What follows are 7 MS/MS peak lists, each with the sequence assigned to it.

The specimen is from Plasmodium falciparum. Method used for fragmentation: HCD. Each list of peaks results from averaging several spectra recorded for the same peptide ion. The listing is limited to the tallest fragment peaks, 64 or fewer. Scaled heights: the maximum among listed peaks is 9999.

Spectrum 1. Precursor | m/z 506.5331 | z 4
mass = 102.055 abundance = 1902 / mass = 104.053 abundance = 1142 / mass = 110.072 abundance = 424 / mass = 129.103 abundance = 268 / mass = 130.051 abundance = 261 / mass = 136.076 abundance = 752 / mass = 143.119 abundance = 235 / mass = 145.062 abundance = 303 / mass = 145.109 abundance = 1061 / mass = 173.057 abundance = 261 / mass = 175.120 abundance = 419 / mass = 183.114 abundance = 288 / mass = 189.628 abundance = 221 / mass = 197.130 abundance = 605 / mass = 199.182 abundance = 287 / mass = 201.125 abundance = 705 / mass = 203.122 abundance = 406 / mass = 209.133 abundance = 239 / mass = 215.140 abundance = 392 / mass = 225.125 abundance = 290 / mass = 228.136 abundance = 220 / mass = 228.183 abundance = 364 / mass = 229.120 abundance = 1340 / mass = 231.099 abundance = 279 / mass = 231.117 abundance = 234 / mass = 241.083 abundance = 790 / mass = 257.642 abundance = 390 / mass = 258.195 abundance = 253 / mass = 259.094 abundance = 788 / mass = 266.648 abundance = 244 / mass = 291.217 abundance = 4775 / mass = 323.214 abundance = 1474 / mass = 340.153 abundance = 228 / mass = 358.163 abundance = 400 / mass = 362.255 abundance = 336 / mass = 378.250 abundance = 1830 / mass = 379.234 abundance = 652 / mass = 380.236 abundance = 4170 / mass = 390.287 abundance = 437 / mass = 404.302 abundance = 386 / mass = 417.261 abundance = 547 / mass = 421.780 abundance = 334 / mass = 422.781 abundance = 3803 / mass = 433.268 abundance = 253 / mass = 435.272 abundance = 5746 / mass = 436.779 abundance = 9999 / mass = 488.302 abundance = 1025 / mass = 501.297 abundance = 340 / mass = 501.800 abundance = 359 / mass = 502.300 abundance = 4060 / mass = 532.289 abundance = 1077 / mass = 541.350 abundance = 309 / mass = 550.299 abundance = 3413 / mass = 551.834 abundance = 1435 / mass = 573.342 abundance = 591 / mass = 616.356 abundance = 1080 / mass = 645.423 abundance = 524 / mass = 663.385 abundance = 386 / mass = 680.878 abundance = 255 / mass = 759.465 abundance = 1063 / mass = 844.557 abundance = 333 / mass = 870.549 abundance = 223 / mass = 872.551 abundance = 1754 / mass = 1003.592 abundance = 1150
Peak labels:
102.055	imm. E
104.053	imm. M
145.062	internal GS
145.109	tag ion
173.057	internal DG
189.628	y_2++
201.125	internal ID-CO
203.122	internal MV-CO
209.133	y_3-H2O++
228.136	internal NL
229.120	internal ID
231.099	internal EE-CO
231.117	internal MV
241.083	internal EE-H2O
259.094	internal EE
266.648	y_4-H2O++
291.217	y_1
323.214	b_3++
340.153	internal VEE-H2O
358.163	internal VEE
378.250	y_2
380.236	b_4++
417.261	y_3-H2O
435.272	y_3
436.779	b_5++
502.300	b_6++
532.289	y_4-H2O
550.299	y_4
551.834	b_7++
616.356	b_8++
645.423	b_3
663.385	y_5
680.878	b_9++
759.465	b_4
844.557	a_5
872.551	b_5
1003.592	b_6
Match: [+144.1021]-K[+144.1021]IDNLMVEELDGSK[+144.1021]
Estimated confidence: 99%
Monoisotopic mass: 2022.1033 Da

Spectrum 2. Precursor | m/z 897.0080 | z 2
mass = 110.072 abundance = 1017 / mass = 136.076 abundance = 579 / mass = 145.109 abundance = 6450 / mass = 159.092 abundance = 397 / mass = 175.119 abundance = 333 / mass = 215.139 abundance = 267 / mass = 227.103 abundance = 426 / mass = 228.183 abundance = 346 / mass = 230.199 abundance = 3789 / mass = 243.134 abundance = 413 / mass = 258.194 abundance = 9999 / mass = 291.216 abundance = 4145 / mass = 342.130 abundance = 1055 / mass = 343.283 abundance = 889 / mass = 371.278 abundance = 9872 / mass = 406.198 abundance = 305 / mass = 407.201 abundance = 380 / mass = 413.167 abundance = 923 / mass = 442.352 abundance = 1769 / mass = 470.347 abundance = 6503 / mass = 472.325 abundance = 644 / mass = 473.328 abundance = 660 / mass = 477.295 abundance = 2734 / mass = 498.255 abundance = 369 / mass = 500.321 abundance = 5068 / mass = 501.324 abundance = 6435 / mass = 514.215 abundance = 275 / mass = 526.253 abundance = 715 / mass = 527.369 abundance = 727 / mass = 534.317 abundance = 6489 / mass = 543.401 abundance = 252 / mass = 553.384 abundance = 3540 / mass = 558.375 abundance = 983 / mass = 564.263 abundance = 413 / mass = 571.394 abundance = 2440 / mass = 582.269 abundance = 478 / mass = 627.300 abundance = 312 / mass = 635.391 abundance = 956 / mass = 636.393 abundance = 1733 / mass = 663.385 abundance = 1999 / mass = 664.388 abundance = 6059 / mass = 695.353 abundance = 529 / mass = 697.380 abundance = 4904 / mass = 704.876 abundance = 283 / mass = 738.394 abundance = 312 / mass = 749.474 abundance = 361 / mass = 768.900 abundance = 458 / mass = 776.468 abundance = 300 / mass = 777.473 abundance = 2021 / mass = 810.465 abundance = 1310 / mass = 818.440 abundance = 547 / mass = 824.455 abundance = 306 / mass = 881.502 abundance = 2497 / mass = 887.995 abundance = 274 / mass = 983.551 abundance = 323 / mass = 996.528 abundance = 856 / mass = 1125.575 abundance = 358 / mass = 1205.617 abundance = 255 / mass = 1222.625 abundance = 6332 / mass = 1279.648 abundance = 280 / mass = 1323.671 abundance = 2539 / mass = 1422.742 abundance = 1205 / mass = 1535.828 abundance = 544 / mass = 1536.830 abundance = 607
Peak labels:
136.076	imm. Y
145.109	tag ion
159.092	imm. W
227.103	internal PE
230.199	a_1
258.194	b_1
291.216	y_1
342.130	internal PED
343.283	a_2
371.278	b_2
413.167	internal PEDA
442.352	a_3
470.347	b_3
477.295	y_2
526.253	internal PEDAL
534.317	y_3
543.401	a_4
553.384	b_4-H2O
571.394	b_4
697.380	y_4
810.465	y_5
881.502	y_6
983.551	b_8
996.528	y_7
1125.575	y_8
1222.625	y_9
1323.671	y_10
1422.742	y_11
1535.828	y_12
1536.830	y_12 13C
Match: [+144.1021]-IIVTPEDALYGWK[+144.1021]
Estimated confidence: 99%
Monoisotopic mass: 1792.0015 Da

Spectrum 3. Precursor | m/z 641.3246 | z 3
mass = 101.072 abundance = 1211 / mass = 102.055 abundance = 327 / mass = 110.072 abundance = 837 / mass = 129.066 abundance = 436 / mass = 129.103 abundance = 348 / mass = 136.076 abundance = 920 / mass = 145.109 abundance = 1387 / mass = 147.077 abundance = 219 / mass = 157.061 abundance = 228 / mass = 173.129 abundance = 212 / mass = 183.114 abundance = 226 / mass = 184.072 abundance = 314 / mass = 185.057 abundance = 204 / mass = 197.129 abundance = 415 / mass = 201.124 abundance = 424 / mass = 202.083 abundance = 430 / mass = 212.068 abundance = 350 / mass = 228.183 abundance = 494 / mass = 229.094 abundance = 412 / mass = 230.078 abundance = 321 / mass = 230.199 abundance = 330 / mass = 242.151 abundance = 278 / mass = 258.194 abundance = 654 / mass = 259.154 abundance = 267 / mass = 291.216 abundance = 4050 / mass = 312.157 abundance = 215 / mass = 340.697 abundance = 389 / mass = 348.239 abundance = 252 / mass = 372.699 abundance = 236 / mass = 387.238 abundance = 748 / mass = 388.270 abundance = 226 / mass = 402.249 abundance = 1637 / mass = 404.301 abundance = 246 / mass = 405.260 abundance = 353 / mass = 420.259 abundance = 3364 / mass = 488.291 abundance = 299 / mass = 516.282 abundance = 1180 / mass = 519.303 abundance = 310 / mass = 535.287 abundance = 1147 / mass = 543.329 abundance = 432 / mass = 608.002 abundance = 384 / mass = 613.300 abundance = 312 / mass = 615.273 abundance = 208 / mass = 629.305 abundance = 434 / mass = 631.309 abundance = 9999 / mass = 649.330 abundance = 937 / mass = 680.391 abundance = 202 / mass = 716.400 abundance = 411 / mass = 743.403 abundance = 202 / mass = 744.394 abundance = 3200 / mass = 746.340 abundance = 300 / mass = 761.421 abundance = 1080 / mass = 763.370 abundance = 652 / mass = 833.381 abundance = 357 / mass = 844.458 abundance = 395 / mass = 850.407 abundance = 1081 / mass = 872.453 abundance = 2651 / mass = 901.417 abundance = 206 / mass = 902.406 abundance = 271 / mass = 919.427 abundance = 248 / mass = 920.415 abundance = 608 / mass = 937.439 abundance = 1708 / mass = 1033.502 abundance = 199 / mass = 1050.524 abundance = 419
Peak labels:
101.072	imm. Q
102.055	imm. E
145.109	tag ion
173.129	internal IS-CO
183.114	internal IS-H2O
184.072	internal SN-H2O
201.124	internal IS
202.083	internal SN
229.094	internal NN
230.078	internal ND
230.199	a_1
242.151	internal LQ
258.194	b_1
291.216	y_1
387.238	b_2
402.249	y_2-H2O
420.259	y_2
488.291	a_3
516.282	b_3
535.287	y_3
613.300	b_4-H2O
631.309	b_4
649.330	y_4
716.400	a_5
744.394	b_5
746.340	y_5-NH3
763.370	y_5
833.381	y_6-NH3
844.458	a_6
850.407	y_6
872.453	b_6
919.427	y_7-H2O
920.415	y_7-NH3
937.439	y_7
1033.502	y_8-NH3
1050.524	y_8
Match: [+144.1021]-IEEDLQISSNNDEK[+144.1021]
Estimated confidence: 99%
Monoisotopic mass: 1920.9520 Da

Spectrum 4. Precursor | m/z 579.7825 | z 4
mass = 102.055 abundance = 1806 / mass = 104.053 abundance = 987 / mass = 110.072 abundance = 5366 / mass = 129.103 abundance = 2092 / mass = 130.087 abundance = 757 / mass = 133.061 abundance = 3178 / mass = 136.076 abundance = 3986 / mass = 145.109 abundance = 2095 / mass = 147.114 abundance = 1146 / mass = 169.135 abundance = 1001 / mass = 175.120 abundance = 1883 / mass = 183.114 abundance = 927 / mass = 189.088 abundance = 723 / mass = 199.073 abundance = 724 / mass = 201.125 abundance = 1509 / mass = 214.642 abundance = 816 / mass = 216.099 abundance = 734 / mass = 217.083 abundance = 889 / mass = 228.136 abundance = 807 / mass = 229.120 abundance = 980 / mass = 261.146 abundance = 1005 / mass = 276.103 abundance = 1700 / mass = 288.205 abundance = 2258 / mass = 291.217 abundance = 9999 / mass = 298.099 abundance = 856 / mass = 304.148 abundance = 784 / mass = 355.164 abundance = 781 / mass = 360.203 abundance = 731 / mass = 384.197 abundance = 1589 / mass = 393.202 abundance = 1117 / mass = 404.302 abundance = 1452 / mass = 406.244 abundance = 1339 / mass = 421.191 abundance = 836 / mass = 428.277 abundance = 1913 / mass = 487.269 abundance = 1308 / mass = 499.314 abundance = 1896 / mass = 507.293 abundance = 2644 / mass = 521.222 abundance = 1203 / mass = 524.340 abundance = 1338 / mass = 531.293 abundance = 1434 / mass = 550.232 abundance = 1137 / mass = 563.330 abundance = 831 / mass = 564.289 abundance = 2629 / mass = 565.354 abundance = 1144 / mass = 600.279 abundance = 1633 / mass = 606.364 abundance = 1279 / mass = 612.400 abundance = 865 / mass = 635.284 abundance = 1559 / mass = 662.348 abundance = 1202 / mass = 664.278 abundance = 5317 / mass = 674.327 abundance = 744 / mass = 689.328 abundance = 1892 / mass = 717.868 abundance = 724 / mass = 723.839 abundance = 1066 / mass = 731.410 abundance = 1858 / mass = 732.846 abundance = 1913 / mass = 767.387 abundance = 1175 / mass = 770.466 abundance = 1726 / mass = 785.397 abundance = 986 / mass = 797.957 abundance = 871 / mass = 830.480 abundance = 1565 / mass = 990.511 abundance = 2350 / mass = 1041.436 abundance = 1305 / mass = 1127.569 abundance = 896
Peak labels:
102.055	imm. E
104.053	imm. M
110.072	imm. H
145.109	tag ion
175.120	y_1
288.205	y_2
421.191	b_2
531.293	y_4
550.232	b_3
564.289	y_9++
600.279	b_4-CH4SO
662.348	y_11++
664.278	b_4
717.868	y_12-H2O++
731.410	y_6
830.480	y_7
990.511	y_8
1127.569	y_9
Match: [+144.1021]-M[+15.9949]EENLSEPVHC[+57.0215]VSLNEIR
Estimated confidence: 99%
Monoisotopic mass: 2315.1008 Da

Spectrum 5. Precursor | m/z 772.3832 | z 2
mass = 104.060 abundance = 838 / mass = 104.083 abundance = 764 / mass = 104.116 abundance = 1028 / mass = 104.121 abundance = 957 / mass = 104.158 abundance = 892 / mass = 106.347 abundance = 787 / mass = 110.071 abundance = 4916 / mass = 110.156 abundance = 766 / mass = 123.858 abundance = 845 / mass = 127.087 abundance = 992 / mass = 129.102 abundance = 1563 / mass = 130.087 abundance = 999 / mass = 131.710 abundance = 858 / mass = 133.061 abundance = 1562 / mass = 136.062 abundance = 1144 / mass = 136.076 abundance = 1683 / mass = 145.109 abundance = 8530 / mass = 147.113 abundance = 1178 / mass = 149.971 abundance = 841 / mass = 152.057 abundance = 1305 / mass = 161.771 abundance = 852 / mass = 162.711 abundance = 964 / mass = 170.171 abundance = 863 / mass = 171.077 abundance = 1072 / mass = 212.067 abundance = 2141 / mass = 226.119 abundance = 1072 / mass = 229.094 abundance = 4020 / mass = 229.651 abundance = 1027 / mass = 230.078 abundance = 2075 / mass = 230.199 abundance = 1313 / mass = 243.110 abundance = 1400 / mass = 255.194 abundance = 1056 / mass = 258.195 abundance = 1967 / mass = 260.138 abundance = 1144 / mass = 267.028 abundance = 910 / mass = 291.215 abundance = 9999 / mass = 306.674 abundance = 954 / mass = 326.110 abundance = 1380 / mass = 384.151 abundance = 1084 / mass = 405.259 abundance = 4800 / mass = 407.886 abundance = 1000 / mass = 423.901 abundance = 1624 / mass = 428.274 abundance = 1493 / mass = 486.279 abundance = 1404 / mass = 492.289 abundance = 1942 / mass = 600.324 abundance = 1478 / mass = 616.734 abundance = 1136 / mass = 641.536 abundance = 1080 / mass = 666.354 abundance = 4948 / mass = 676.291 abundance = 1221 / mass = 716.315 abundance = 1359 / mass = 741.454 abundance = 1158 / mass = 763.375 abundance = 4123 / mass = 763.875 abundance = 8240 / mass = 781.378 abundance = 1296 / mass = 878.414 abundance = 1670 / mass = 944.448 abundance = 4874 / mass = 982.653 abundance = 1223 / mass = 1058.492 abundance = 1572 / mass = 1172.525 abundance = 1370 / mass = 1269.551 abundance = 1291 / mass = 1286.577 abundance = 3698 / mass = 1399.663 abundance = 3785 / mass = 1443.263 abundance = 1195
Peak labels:
136.076	imm. Y
145.109	tag ion
229.094	internal NN
230.199	a_1
258.195	b_1
291.215	y_1
405.259	y_2
486.279	b_3
492.289	y_3
600.324	b_4
666.354	y_5
763.375	b_5
763.875	p-NH3++
781.378	y_6
878.414	b_6
944.448	y_7
1058.492	y_8
1172.525	y_9
1269.551	y_10-NH3
1286.577	y_10
Match: [+144.1021]-INNNYDSSSNK[+144.1021]
Estimated confidence: 99%
Monoisotopic mass: 1542.7518 Da

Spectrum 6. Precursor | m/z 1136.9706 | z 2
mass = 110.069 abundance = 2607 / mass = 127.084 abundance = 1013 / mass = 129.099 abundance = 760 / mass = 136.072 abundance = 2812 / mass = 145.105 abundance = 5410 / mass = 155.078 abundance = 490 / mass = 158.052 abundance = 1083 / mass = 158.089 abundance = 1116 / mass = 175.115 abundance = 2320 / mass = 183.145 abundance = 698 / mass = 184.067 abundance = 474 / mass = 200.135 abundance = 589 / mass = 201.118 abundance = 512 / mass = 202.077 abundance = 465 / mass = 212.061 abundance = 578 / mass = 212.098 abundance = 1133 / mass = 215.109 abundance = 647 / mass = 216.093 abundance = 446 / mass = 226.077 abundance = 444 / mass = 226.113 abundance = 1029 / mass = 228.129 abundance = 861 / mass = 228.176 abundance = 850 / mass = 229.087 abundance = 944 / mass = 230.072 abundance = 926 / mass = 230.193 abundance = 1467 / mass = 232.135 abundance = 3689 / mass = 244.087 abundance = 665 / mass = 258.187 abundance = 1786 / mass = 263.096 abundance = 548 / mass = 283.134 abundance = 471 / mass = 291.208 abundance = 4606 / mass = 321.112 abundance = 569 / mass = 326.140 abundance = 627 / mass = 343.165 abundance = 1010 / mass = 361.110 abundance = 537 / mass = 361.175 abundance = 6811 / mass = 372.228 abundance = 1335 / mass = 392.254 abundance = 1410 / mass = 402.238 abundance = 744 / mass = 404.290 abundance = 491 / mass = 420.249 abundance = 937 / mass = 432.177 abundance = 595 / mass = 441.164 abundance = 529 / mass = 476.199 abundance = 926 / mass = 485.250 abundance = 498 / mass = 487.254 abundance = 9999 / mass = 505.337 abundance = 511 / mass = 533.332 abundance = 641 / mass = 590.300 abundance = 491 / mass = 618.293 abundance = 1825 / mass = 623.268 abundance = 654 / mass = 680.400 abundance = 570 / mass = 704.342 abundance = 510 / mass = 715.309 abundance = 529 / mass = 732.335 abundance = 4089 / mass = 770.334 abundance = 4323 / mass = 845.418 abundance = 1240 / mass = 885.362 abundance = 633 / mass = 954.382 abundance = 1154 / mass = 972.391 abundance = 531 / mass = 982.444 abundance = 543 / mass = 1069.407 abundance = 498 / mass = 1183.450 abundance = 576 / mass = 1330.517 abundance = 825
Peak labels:
145.105	tag ion
158.089	y_1-NH3
175.115	y_1
200.135	internal NL-CO
202.077	internal ND-CO
215.109	y_2-NH3
228.129	internal NL
230.072	internal ND
230.193	a_1
232.135	y_2
258.187	b_1
263.096	internal DF
343.165	y_3-H2O
361.110	internal NDM
361.175	y_3
372.228	b_2
476.199	y_4
487.254	b_3
590.300	a_4
618.293	b_4
623.268	y_5
704.342	a_5
715.309	b_5-NH3
732.335	b_5
770.334	y_6
845.418	b_6
885.362	y_7
954.382	y_8-H3PO4
1069.407	y_9-H3PO4
1183.450	y_10-H3PO4
1330.517	y_11-H3PO4
Match: [+144.1021]-INDMNLFNDS[+79.9663]DFFDEGR
Estimated confidence: 99%
Monoisotopic mass: 2271.9266 Da

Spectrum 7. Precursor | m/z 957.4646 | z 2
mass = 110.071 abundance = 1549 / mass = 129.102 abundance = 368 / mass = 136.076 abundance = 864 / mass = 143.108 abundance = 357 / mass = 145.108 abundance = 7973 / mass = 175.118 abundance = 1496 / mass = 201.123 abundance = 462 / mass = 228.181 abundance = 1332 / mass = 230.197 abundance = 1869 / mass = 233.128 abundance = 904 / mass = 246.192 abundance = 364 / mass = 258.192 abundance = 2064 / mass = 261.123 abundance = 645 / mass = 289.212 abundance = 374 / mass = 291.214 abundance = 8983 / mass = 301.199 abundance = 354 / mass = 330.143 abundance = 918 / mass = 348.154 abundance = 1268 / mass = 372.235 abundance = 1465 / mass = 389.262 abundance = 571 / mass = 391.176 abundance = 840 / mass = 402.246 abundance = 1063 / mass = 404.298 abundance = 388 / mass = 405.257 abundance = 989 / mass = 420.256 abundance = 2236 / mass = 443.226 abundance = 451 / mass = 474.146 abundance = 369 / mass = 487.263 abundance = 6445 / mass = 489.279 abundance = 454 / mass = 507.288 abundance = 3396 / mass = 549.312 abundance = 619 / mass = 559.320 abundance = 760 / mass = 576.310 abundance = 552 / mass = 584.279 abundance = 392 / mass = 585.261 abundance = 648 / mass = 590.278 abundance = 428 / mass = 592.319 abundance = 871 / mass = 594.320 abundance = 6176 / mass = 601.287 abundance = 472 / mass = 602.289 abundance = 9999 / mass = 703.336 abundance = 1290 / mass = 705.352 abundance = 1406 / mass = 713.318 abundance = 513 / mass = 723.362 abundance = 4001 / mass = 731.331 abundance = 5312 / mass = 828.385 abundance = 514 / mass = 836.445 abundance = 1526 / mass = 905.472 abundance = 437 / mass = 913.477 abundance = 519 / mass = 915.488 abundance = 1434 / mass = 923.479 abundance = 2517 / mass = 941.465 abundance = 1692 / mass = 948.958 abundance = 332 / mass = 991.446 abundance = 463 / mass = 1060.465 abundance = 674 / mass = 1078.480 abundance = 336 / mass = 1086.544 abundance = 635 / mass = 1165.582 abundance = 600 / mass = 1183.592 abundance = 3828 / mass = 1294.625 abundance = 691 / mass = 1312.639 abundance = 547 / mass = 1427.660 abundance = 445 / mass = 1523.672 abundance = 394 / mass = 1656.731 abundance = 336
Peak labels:
136.076	imm. Y
145.108	tag ion
201.123	internal SI
230.197	a_1
233.128	internal PY-CO
258.192	b_1
261.123	internal PY
291.214	y_1
330.143	internal PYS-H2O
348.154	internal PYS
372.235	b_2
402.246	y_2-H2O
420.256	y_2
474.146	internal NDDE
487.263	b_3
489.279	y_3-H2O
507.288	y_3
576.310	y_4-H2O
584.279	b_4-H2O
585.261	b_4-NH3
590.278	internal PYSIE
594.320	y_4
602.289	b_4
703.336	a_5
705.352	y_5-H2O
713.318	b_5-H2O
723.362	y_5
731.331	b_5
828.385	b_6
836.445	y_6
905.472	y_7-H2O
923.479	y_7
991.446	b_7
1060.465	b_8-H2O
1078.480	b_8
1086.544	y_8
1165.582	y_9-H2O
1183.592	y_9
1294.625	y_10-H2O
1312.639	y_10
1427.660	y_11
1656.731	y_13
Match: [+144.1021]-INDDEPYSIESSEK[+144.1021]
Estimated confidence: 99%
Monoisotopic mass: 1912.9146 Da